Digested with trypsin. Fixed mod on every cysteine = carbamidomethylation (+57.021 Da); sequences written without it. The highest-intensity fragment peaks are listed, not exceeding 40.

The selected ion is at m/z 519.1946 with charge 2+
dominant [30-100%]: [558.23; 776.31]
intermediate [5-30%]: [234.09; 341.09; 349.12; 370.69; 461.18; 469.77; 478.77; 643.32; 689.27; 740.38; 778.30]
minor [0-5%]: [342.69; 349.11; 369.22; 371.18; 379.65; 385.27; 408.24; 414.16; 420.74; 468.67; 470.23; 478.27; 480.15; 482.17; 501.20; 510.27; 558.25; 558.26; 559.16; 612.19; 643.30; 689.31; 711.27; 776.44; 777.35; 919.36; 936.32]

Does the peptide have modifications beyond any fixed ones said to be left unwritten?
Yes. The peptide carries the following: phosphorylation on Y6.

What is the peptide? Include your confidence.
TCSMPY[+79.9663]AK (confidence 99%)

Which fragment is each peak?
461.18 = y3 | 558.23 = y4 | 689.27 = y5 | 776.31 = y6 | 936.32 = y7 | 468.67 = y7²⁺ | 349.12 = b3 | 480.15 = b4 | 379.65 = y6-H2O²⁺ | 234.09 = a2 | 559.16 = int. SMPY[+79.9663]

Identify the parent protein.
Adenomatous polyposis coli protein (APC, P25054), residues 946 to 953.

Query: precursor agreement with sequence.
Calculated m/z 519.1952 implies an error of -1.2 ppm.

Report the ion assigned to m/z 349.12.
Identity of m/z 349.12: b3 - the first 3 residues (TCS), charge 1+.